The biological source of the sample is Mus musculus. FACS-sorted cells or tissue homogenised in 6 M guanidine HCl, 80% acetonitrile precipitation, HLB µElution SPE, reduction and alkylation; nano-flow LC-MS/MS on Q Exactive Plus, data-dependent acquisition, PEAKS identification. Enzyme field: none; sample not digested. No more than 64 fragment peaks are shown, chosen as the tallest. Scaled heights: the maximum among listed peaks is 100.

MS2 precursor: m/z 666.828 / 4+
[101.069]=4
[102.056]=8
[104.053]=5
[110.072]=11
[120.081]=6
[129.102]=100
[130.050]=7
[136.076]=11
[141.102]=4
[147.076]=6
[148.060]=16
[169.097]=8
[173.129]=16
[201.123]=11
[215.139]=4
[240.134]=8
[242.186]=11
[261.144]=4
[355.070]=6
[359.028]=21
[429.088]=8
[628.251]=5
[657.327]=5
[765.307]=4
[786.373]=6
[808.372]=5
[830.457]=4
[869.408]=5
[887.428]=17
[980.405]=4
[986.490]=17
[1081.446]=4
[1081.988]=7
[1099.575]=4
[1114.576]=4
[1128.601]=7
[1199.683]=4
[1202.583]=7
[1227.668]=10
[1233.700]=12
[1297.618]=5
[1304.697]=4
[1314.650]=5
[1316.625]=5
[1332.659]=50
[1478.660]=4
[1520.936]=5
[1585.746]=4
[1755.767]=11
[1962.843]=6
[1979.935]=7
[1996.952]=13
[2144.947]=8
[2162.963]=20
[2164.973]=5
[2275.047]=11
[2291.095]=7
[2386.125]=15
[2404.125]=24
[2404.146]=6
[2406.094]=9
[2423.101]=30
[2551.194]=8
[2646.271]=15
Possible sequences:
- IKTVETRDGQVINETSQHHDDLE (high)
Bonds covered: 9 of 22 | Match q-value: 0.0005 | Observed mass: 2663.283 Da
What each peak is: 148.060 = y1, 261.144 = y2, 628.251 = y5, 980.405 = y8, 1081.446 = y9, 2423.101 = y21, 808.372 = y21³⁺, 2551.194 = y22, 242.186 = b2, 1128.601 = b10, 1227.668 = b11, 2404.146 = b21, 1202.583 = b21²⁺, 130.050 = y1-H2O, 2406.094 = y21-NH3, 2386.125 = b21-H2O, 102.056 = Imm-E, 110.072 = Imm-H